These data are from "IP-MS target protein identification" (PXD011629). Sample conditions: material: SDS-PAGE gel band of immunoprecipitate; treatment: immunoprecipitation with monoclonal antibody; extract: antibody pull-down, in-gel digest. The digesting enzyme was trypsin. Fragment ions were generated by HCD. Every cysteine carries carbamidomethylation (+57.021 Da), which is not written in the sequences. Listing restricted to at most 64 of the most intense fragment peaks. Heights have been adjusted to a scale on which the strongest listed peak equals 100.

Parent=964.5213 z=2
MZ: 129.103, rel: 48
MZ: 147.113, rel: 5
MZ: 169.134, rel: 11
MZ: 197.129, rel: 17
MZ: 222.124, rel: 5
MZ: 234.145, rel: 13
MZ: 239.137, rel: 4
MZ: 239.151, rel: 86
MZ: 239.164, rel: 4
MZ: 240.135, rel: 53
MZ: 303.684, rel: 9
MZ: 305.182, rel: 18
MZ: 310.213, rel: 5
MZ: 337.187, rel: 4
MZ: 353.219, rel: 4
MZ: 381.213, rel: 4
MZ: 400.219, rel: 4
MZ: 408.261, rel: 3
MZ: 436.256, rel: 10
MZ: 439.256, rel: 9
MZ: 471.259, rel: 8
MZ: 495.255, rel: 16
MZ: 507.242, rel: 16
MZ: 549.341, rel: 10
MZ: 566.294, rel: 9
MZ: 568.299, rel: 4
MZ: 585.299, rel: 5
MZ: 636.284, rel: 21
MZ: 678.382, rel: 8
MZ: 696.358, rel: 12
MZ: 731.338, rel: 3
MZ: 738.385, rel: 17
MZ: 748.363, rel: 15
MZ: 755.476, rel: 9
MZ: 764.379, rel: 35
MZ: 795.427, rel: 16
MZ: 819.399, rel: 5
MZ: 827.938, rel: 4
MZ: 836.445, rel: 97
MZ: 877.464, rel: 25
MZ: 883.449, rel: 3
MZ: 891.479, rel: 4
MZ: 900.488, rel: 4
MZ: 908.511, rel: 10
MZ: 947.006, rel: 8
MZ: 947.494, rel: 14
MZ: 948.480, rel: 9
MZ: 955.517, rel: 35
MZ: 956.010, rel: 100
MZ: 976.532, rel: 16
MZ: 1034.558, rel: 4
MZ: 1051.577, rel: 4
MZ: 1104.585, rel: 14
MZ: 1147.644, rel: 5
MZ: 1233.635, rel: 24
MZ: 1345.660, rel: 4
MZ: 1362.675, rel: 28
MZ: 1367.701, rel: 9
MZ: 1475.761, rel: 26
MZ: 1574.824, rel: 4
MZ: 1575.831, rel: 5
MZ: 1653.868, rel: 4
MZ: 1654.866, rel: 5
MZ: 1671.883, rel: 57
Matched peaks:
y(1) +K 147.113
y(2) +S 234.145
y(3) +A 305.182
y(5) +SD 507.242
y(6) +E 636.284
y(7) +K 764.379
y(8) +I 877.464
y(9) +V 976.532
y(10) +Q 1104.585
y(11) +E 1233.635
y(12) +E 1362.675
y(13) +L 1475.761
y(13)++ 738.385
y(14) +V 1574.824
y(15) +P 1671.883
y(15)++ 836.445
y(16)++ +K 900.488
b(9) 1051.577
y(1)-H2O 129.103
y(12)-NH3 1345.660
y(15)-H2O 1653.868
y(15)-NH3 1654.866
y(15)-NH3++ 827.938
b(2)-H2O 239.151
b(2)-NH3 240.135
b(3)-NH3 337.187
b(4)-NH3 436.256
b(5)-NH3 549.341
b(6)-NH3 678.382
b(9)-NH3 1034.558
b(10)-NH3 1147.644
p-H2O++ 955.517
p-NH3++ 956.010
int PV-CO 169.134
int PV 197.129
int PVL 310.213
int PVLE 439.256
int PVLEE 568.299
int PVLEEQ 696.358
y(14) isotope 1575.831
Call: QKPVLEEQVIKESDASK
Confidence: near certain
Other candidates: none found
Calculated monoisotopic mass: 1927.0262 Da; Precursor mass error: +0.9 ppm; Share of listed intensity explained: 83%; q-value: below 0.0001; Stretches of unproven order: S13-D14